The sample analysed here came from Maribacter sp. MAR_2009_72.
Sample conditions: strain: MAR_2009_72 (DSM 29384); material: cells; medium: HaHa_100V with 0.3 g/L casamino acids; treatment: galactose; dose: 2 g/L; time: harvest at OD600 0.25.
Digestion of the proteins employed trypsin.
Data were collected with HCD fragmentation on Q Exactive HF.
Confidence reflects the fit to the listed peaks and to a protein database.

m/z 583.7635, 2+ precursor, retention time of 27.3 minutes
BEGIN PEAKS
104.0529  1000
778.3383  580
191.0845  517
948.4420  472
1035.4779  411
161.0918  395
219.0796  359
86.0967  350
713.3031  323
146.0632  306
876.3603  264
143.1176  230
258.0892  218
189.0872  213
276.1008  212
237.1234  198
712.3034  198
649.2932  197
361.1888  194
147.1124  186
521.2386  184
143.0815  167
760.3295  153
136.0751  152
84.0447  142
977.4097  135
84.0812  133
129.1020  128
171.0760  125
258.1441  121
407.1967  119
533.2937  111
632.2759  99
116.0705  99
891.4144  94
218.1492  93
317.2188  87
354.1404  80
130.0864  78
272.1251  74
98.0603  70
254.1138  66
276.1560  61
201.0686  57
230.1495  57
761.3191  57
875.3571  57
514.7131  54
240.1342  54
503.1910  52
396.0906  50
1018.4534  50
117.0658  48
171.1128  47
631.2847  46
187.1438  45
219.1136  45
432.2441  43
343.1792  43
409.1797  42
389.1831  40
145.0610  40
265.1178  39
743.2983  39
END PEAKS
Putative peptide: MSGIEQNMEK, confident, 99%
PTMs: none | Intensity explained: 65% | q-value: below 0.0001 | Neutral mass: 1165.512 Da | Residues whose order the peaks leave open: none
Fragment matches:
- 84.0447: immonium E-H2O
- 84.0812: immonium K-NH3
- 86.0967: immonium L/I
- 104.0529: immonium M
- 117.0658: internal SG-CO
- 129.1020: y1-H2O
- 130.0864: y1-NH3
- 143.1176: internal GI-CO
- 145.0610: internal SG
- 147.1124: y1
- 171.1128: internal GI
- 191.0845: a2
- 201.0686: b2-H2O
- 219.0796: b2
- 258.0892: b3-H2O
- 258.1441: y2-H2O
- 276.1008: b3
- 276.1560: y2
- 361.1888: a4
- 389.1831: b4
- 407.1967: y3
- 503.1910: internal EQNM
- 521.2386: y4
- 631.2847: y5-H2O
- 632.2759: y5-NH3
- 649.2932: y5
- 743.2983: b7-NH3
- 760.3295: b7
- 761.3191: y6-NH3
- 778.3383: y6
- 891.4144: y7
- 948.4420: y8
- 1018.4534: y9-NH3
- 1035.4779: y9